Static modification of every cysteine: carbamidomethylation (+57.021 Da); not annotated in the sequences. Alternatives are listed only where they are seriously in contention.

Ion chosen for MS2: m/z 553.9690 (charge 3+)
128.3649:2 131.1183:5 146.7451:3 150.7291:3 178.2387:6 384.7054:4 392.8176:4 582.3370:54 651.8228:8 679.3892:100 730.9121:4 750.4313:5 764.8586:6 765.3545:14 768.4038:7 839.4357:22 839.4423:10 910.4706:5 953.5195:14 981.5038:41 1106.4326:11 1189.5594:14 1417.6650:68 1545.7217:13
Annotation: 582.3370 is y6+, 679.3892 is y7+ +P, 750.4313 is y8+ +A, 768.4038 is b8+, 384.7054 is b8++, 839.4357 is b9+ +A, 910.4706 is b10+ +A, 981.5038 is b11+ +A, 953.5195 is a11+
Peptide: AVSRDPAAAAAPPAAPAR 0.90
Mods: none
Error: -0.0 ppm
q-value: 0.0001
Species: Trichoplusia ni

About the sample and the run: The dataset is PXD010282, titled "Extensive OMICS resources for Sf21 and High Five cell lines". Species in the dataset: Spodoptera frugiperda and Trichoplusia ni. Sample conditions: strain: High Five; material: cells; extract: tryptic peptides, high pH reversed-phase prefractionated; method: MaxQuant Andromeda peak list, HCD FTMS. The protease used was trypsin. Peaks come from MaxQuant's processed lists, in which most multiply charged fragments are given as 1+.